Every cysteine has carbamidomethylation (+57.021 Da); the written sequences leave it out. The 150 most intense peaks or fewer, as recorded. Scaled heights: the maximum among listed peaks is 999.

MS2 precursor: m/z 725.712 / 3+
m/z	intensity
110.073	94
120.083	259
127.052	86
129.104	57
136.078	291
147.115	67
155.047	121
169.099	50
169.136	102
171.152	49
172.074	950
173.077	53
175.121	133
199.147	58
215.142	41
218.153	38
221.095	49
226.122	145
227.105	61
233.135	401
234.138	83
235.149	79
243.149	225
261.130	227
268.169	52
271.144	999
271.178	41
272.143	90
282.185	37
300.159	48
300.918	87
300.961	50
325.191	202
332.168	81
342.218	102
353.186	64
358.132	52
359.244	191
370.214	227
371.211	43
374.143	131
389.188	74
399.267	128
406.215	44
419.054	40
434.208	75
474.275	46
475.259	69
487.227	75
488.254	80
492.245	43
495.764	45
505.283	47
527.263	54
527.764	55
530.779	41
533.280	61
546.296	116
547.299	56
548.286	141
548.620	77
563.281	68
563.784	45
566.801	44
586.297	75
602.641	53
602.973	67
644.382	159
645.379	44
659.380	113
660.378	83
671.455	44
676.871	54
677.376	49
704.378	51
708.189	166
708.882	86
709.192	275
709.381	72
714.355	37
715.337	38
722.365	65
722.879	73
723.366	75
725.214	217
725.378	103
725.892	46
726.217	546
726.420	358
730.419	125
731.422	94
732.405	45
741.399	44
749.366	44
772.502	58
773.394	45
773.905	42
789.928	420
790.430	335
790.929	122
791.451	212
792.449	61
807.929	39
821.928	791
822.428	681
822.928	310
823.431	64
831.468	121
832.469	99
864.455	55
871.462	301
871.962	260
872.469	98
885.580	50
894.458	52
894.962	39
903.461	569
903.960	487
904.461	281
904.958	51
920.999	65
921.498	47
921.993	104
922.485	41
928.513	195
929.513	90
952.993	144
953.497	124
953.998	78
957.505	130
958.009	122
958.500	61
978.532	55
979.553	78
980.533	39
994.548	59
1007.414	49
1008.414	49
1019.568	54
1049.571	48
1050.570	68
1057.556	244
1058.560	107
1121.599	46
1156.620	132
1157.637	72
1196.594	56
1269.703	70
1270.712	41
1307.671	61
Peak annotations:
- 110.073: imm. H
- 120.083: imm. F
- 136.078: imm. Y
- 155.047: b2-17
- 171.152: int VV-28
- 172.074: b2
- 173.077: b2 13C
- 175.121: y1
- 199.147: int VV
- 227.105: int PE
- 243.149: a3
- 271.144: b3
- 271.178: y2-17
- 300.159: int LDA
- 342.218: y3-17
- 353.186: b4-17
- 359.244: y3
- 370.214: b4
- 374.143: int PEM(+15.99)
- 474.275: y4
- 487.227: int PEM(+15.99)L
- 505.283: a5
- 533.280: b5
- 586.297: int PEM(+15.99)LV
- 644.382: y6
- 645.379: y6 13C
- 704.378: p-64^3
- 708.882: y12^2
- 709.381: y12^2 13C
- 741.399: y13-64^2
- 773.394: y13^2
- 789.928: y14-64^2
- 790.430: y14-64^2 13C
- 790.929: y14-64^2 13C2
- 791.451: y7
- 792.449: y7 13C
- 821.928: y14^2
- 822.428: y14^2 13C
- 822.928: y14^2 13C2
- 823.431: y14^2 13C3
- 871.462: y15-64^2
- 871.962: y15-64^2 13C
- 872.469: y15-64^2 13C2
- 894.458: y15-18^2
- 894.962: y15-18^2 13C
- 903.461: y15^2
- 903.960: y15^2 13C
- 904.461: y15^2 13C2
- 904.958: y15^2 13C3
- 920.999: y16-64^2
- 921.498: y16-64^2 13C
- 928.513: y8
- 929.513: y8 13C
- 952.993: y16^2
- 953.497: y16^2 13C
- 953.998: y16^2 13C2
- 1057.556: y9
- 1058.560: y9 13C
- 1156.620: y10
- 1269.703: y11
- 1270.712: y11 13C
Best hit: GNVVYPEM(+15.99)LVEHFGLDALR
Confidence in the match: 99%
Modified residues: oxidation on M8; Theoretical neutral mass: 2174.0830 Da; Matched intensity: 59%; Protein's organism: Carnobacterium maltaromaticum
Probably mixed in: M(+15.99)LADIAVHDAAAFTALAEQAK, charge 3, m/z 725.05; its peaks: y1 147.115, y2 218.153, b2 261.130, b3 332.168, y4 475.259, y5 546.296, y6 659.380, y7 730.419, y8 831.468, y10 1049.571

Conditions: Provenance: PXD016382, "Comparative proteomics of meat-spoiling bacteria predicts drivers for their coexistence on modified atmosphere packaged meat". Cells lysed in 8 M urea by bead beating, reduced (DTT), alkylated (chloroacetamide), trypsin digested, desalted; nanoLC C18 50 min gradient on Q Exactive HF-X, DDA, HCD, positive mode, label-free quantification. Experimental condition: material: bacterial cells; medium: meat simulation medium; time: exponential growth phase. Proteins were proteolysed with trypsin. Spectra from Q Exactive HF-X, fragmentation method HCD.